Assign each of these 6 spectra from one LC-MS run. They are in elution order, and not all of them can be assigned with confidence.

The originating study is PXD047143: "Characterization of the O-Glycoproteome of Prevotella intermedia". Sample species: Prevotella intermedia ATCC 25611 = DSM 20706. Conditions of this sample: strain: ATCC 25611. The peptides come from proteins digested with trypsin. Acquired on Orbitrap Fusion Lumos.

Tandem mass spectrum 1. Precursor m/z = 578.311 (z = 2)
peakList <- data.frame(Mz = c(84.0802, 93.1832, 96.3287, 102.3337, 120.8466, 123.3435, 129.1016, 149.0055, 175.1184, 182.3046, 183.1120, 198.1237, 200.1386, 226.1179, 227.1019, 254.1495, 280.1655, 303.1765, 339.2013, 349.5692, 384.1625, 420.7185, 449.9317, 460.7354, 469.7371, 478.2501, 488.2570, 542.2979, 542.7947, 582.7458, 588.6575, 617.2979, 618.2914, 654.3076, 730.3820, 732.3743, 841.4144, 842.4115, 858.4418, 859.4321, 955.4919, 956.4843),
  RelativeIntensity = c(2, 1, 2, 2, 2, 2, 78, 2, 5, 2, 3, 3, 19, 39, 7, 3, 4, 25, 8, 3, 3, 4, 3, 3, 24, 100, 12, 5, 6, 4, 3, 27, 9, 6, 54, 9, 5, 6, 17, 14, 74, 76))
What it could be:
#1 AKPQIEANQR via the M+1 peak (90%)
Mods: none
Molecular formula: C48H83N17O16
Backbone bonds with an ion: 8 of 9
Fragment ions: 175.1184 (y1) | 303.1765 (y2) | 488.2570 (y4) | 617.2979 (y5) | 730.3820 (y6) | 858.4418 (y7) | 955.4919 (y8) | 478.2501 (y8 2+) | 542.2979 (y9 2+) | 200.1386 (b2) | 841.4144 (y7-NH3) | 420.7185 (y7-H2O 2+) | 469.7371 (y8-NH3 2+) | 183.1120 (b2-NH3) | 280.1655 (b3-NH3) | 198.1237 (internal PQ-CO) | 226.1179 (internal PQ) | 339.2013 (internal PQI) | 84.0802 (immonium K-NH3) | 542.7947 (y9 2+ M+1) | 842.4115 (y7-NH3 M+1)

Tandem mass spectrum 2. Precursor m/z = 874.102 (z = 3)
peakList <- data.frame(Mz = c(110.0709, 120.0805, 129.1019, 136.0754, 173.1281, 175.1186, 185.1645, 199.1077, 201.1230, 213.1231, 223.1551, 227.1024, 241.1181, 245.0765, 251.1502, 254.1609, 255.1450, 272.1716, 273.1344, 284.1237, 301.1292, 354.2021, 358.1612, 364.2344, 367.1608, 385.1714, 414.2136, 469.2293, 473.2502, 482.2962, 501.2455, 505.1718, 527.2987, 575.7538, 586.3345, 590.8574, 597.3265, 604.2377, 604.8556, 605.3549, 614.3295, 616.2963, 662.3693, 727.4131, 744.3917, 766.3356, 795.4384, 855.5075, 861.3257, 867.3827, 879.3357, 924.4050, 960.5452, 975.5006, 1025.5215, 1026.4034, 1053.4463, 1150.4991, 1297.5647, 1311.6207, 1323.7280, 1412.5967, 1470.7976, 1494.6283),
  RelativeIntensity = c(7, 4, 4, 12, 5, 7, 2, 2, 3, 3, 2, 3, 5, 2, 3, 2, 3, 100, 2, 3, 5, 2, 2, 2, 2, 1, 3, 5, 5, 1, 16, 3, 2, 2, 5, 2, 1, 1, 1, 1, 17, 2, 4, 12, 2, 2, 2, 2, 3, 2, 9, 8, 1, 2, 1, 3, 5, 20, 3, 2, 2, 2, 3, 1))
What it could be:
#1 SLYHIIKPE(+14.02)IDFPEGTSEYDPR (85%)
Mods: methylation on E9
Molecular formula: C120H178N28O38
Backbone bonds with an ion: 14 of 21
Fragment ions: 175.1186 (y1) | 272.1716 (y2) | 766.3356 (y6) | 867.3827 (y7) | 924.4050 (y8) | 1053.4463 (y9) | 1150.4991 (y10) | 575.7538 (y10 2+) | 1297.5647 (y11) | 1412.5967 (y12) | 201.1230 (b2) | 501.2455 (b4) | 614.3295 (b5) | 727.4131 (b6) | 855.5075 (b7) | 604.8556 (b10 2+) | 1323.7280 (b11) | 662.3693 (b11 2+) | 1470.7976 (b12) | 254.1609 (y2-H2O) | 255.1450 (y2-NH3) | 173.1281 (a2) | 473.2502 (a4) | 586.3345 (a5) | 199.1077 (internal PE-CO) | 213.1231 (internal PE(+14.02)-CO) | 223.1551 (internal HI-CO) | 227.1024 (internal PE) | 241.1181 (internal PE(+14.02)) | 251.1502 (internal HI) | 273.1344 (internal YH-CO) | 284.1237 (internal PEG) | 301.1292 (internal YH) | 354.2021 (internal PE(+14.02)I) | 364.2344 (internal HII) | 385.1714 (internal PEGT) | 414.2136 (internal LYH) | 469.2293 (internal PE(+14.02)ID) | 482.2962 (internal IKPE(+14.02)) | 527.2987 (internal LYHI) | 616.2963 (internal PE(+14.02)IDF) | 110.0709 (immonium H) | 120.0805 (immonium F) | 136.0754 (immonium Y) | 605.3549 (b10 2+ M+1)

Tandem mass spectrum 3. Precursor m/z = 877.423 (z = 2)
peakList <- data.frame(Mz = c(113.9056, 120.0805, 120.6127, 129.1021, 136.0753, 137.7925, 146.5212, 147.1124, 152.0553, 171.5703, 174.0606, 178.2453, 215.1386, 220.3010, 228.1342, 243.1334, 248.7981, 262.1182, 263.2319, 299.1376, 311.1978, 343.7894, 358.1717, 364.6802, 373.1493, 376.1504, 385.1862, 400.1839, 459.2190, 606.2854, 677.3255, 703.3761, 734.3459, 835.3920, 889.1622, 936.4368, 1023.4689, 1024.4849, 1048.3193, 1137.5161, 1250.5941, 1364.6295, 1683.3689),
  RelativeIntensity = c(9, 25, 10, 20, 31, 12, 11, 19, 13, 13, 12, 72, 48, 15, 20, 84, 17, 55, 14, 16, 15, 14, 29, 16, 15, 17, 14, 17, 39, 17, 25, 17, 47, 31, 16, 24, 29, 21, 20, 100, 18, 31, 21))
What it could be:
#1 LEFNINSTTGAFTND(-18.01)K (85%)
Mods: dehydration on D15
Molecular formula: C77H116N20O27
Backbone bonds with an ion: 13 of 15
Fragment ions: 147.1124 (y1) | 358.1717 (y3) | 459.2190 (y4) | 606.2854 (y5) | 677.3255 (y6) | 734.3459 (y7) | 835.3920 (y8) | 936.4368 (y9) | 1023.4689 (y10) | 1137.5161 (y11) | 1250.5941 (y12) | 1364.6295 (y13) | 243.1334 (b2) | 129.1021 (y1-H2O) | 215.1386 (a2) | 228.1342 (internal NI) | 262.1182 (internal FN) | 120.0805 (immonium F)

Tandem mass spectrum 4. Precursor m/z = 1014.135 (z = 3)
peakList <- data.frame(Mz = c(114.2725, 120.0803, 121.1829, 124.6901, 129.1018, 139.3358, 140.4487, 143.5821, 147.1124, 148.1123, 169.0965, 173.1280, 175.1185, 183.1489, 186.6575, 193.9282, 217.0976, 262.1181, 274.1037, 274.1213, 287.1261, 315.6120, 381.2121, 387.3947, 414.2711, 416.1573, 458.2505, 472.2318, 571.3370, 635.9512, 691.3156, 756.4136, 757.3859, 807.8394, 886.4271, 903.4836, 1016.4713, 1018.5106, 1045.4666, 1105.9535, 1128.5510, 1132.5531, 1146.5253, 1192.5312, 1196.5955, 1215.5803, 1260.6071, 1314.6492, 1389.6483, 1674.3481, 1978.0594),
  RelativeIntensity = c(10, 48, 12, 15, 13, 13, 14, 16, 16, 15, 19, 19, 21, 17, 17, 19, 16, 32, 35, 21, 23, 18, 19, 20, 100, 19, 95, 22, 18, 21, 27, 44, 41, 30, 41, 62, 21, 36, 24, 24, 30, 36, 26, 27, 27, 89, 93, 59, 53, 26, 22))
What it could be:
#1 FNTN(+0.98)GRPAWM(+15.99)NFC(+57.02)IVSLEENDNPAVK (75%)
#2 FN(+0.98)TNGRPAWM(+15.99)NFC(+57.02)IVSLEENDNPAVK (10%)
Fragment ions (top candidate): 147.1124 (y1) | 414.2711 (y4) | 757.3859 (y7) | 886.4271 (y8) | 1128.5510 (y10) | 1215.5803 (y11) | 1314.6492 (y12) | 262.1181 (b2) | 691.3156 (b6) | 1192.5312 (b10) | 129.1018 (y1-H2O) | 274.1037 (internal TN(+0.98)G) | 120.0803 (immonium F)

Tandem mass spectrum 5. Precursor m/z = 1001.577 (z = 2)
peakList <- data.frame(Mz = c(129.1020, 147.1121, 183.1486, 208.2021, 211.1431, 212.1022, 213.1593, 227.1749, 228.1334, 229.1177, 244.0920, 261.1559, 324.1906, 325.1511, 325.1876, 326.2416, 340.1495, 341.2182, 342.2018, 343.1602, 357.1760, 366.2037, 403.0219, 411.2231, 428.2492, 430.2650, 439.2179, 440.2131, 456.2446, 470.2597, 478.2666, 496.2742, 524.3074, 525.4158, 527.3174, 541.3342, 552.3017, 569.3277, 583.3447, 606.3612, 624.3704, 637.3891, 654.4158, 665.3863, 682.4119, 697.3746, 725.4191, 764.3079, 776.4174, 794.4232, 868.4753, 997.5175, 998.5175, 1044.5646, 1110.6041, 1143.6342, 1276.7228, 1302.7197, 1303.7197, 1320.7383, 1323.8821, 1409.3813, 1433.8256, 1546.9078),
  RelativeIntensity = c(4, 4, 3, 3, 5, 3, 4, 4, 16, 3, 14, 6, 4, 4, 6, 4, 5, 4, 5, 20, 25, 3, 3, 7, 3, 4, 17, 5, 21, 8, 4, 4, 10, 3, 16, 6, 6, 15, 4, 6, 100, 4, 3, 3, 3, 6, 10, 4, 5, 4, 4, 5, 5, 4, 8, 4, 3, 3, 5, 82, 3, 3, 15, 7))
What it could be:
#1 LNEVLLPIIEE(+14.02)TPPPSVK (85%)
Mods: methylation on E11
Molecular formula: C93H156N20O28
Backbone bonds with an ion: 13 of 17
Fragment ions: 147.1121 (y1) | 430.2650 (y4) | 527.3174 (y5) | 624.3704 (y6) | 725.4191 (y7) | 868.4753 (y8) | 997.5175 (y9) | 1110.6041 (y10) | 1320.7383 (y12) | 1433.8256 (y13) | 1546.9078 (y14) | 228.1334 (b2) | 357.1760 (b3) | 456.2446 (b4) | 569.3277 (b5) | 682.4119 (b6) | 129.1020 (y1-H2O) | 606.3612 (y6-H2O) | 1302.7197 (y12-H2O) | 1303.7197 (y12-NH3) | 340.1495 (b3-NH3) | 439.2179 (b4-NH3) | 552.3017 (b5-NH3) | 665.3863 (b6-NH3) | 428.2492 (a4) | 541.3342 (a5) | 654.4158 (a6) | 183.1486 (internal LP-CO) | 211.1431 (internal LP) | 213.1593 (internal VL) | 227.1749 (internal LL) | 229.1177 (internal EV) | 244.0920 (internal NE) | 324.1906 (internal EVL-H2O) | 325.1511 (internal NEV-H2O) | 326.2416 (internal VLL) | 342.2018 (internal EVL) | 343.1602 (internal NEV) | 478.2666 (internal PPPSV) | 697.3746 (internal PIIEE(+14.02)T) | 998.5175 (y9 M+1)

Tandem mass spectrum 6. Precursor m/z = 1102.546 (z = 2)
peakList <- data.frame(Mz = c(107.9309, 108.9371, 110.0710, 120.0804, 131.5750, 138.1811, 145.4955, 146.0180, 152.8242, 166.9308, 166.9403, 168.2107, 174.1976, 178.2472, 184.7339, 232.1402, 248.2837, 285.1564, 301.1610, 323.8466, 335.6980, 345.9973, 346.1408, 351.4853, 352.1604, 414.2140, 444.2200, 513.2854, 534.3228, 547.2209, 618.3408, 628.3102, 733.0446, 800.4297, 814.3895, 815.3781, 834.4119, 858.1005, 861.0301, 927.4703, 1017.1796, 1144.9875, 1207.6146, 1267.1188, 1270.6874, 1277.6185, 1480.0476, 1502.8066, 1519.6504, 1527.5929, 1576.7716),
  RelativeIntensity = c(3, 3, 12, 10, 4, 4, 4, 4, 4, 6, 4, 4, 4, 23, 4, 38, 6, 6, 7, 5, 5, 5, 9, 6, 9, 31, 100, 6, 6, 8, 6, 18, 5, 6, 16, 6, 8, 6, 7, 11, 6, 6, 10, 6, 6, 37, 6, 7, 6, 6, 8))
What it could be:
#1 LYHVDWIPTMYLIDPN(+0.98)GR (90%)
Mods: deamidation on N16
Molecular formula: C103H150N24O28S
Backbone bonds with an ion: 7 of 17
Fragment ions: 232.1402 (y2) | 444.2200 (y4) | 1277.6185 (y11) | 1576.7716 (y13) | 414.2140 (b3) | 513.2854 (b4) | 628.3102 (b5) | 814.3895 (b6) | 927.4703 (b7) | 352.1604 (internal HVD) | 110.0710 (immonium H)